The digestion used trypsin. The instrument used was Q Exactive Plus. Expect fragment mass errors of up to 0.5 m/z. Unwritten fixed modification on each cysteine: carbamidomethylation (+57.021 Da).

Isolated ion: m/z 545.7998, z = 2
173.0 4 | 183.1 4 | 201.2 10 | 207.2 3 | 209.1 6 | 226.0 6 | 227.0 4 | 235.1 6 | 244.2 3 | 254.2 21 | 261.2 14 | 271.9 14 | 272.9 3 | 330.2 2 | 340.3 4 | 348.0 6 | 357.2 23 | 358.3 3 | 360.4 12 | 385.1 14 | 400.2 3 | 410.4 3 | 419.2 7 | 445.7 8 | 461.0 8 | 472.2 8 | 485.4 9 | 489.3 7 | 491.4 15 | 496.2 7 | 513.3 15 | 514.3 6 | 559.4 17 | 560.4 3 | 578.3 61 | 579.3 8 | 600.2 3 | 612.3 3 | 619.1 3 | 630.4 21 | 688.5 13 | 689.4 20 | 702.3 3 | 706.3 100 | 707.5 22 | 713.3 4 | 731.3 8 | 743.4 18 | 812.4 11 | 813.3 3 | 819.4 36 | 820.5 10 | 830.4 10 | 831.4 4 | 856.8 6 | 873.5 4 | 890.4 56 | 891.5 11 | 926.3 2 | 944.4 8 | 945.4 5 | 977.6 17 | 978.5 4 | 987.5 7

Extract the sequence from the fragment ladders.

A neutral mass of 1089.585 Da follows from the precursor at m/z 545.7998 with charge 2+.

y fragments, read from the C-terminus, starting with one water and one proton (19.018):
y2 261.2: +242.2 = perhaps E + L/I, or K/Q + N (order unknown)
y3 360.4: +99.2 = V
y4 491.4: +131.0 = M
y5 578.3: +86.9 = S
y6 706.3: +128.0 = K/Q
y7 819.4: +113.1 = L/I
y8 890.4: +71.0 = A
y9 977.6: +87.2 = S
From: last y ion; to: whole peptide (MH+); difference: 113.0 = L/I

b series, reading in from the N-terminus, initial value a proton (1.007):
b2 201.2: +200.2 = perhaps A + E, or L/I + S, or T + V (order unknown)
b3 271.9: +70.7 = A
b4 385.1: +113.2 = L/I
b5 513.3: +128.2 = K/Q
b6 600.2: +86.9 = S
b7 731.3: +131.1 = M
b8 830.4: +99.1 = V
b9 944.4: +114.0 = N
From the final b ion to the full peptide (MH+, water subtracted): 128.2 = K/Q

The matching sequence is LSAIQSMVNK, which has a calculated mass of 1089.585 Da. The masses do not tell L from I or K from Q, so that choice is not read from the ladders.

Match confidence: very strong, 99%
Labelled peaks:
261.2 → y2
360.4 → y3
491.4 → y4
578.3 → y5
706.3 → y6
819.4 → y7
410.4 → y7^2
890.4 → y8
445.7 → y8^2
977.6 → y9
489.3 → y9^2
201.2 → b2
271.9 → b3
385.1 → b4
513.3 → b5
600.2 → b6
731.3 → b7
830.4 → b8
944.4 → b9
873.5 → y8-NH3
183.1 → b2-H2O
254.2 → b3-H2O
496.2 → b5-NH3
713.3 → b7-H2O
812.4 → b8-H2O
173.0 → a2
357.2 → a4
514.3 → b5 M+1
579.3 → y5 M+1
707.5 → y6 M+1
820.5 → y7 M+1
831.4 → b8 M+1
891.5 → y8 M+1
945.4 → b9 M+1
978.5 → y9 M+1